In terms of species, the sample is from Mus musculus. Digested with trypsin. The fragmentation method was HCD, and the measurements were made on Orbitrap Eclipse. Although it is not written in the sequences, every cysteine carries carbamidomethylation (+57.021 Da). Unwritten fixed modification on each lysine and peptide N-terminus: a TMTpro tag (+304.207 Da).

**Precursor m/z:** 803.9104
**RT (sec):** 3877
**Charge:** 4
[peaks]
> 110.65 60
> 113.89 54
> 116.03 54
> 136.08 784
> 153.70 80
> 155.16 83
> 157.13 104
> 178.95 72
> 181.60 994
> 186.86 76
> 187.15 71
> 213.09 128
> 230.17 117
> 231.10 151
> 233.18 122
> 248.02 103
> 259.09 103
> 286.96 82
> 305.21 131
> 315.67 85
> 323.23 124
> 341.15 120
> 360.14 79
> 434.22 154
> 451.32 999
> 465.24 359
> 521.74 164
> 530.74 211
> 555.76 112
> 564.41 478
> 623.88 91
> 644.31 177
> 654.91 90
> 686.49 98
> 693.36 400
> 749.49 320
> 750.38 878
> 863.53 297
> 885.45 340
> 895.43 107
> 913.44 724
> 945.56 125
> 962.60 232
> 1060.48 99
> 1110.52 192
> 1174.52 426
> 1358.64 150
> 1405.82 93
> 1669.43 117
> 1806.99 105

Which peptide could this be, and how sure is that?
CLDGYM(+15.99)NIALEQTEEYVNGQLK
ID confidence: secure, 99%

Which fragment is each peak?
451.32 y1, 750.38 b4, 136.08 immonium Y, 913.44 b5, 564.41 y2, 1174.52 b7, 693.36 b3, 465.24 b1, 885.45 a5, 749.49 y4, 863.53 y5, 962.60 y6, 1110.52 b7-CH4SO, 231.10 int. TE, 1358.64 b9, 305.21 intact tag, 213.09 int. TE-H2O, 945.56 y6-NH3, 895.43 b5-H2O, 259.09 int. EE, 1060.48 b6, 360.14 int. TEE